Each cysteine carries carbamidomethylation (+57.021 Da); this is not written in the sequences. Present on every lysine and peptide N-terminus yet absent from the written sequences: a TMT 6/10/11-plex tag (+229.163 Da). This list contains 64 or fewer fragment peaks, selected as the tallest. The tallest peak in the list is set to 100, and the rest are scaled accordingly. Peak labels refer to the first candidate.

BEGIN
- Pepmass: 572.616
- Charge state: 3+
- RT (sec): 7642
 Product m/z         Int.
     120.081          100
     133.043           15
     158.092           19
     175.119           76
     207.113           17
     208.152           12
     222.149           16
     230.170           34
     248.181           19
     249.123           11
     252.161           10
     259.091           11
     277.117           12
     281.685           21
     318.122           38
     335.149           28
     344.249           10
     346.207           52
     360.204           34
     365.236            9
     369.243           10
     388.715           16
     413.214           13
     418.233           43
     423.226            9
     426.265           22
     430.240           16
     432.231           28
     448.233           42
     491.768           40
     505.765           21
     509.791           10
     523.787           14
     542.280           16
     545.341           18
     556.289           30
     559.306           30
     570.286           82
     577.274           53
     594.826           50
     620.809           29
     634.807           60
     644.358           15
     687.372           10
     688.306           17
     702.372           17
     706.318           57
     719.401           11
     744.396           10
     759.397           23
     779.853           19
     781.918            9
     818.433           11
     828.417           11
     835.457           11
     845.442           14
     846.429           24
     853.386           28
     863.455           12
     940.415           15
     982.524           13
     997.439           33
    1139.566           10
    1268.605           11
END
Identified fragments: imm F 120.08 | b_8++ 570.29 | y_1 175.12 | b_9++ 634.81 | y_5 706.32 | y_4 577.27 | y_3 448.23 | y_2-NH3 318.12 | b_4++ 360.20 | intact tag 230.17 | y_8 997.44 | y_6 853.39 | y_2 335.15 | b_6++ 432.23 | b_6-NH3 846.43 | b_5-NH3 759.40 | b_2-NH3 426.27 | b_7++ 505.77 | y_1-NH3 158.09 | y_5-H2O 688.31 | b_4-NH3 702.37 | b_5++ 388.72 | b_2++ 222.15 | imm C(cam) 133.04 | y_7 940.42 | b_6-H2O 845.44 | b_6 863.46 | internal FE 277.12 | a_6 835.46 | internal EE 259.09 | internal FE-CO 249.12 | b_4 719.40 | b_9 1268.61 | b_8 1139.57 | b_6-H2O++ 423.23
Top hit: RGFEGSFEELCR, 0.99
Modifications: only the fixed ones
Formula: C71[13C]4H115N20[15N]O23S
Protein match: Long-chain-fatty-acid--CoA ligase 1 (ACSL1, P33121)
Organism: Homo sapiens
Precursor neutral mass: 1714.826 Da

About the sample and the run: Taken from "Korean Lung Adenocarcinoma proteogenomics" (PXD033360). This one is from Homo sapiens. Digestion protease: trypsin. The peptide ions were fragmented by HCD; the mass spectrometer was Q Exactive.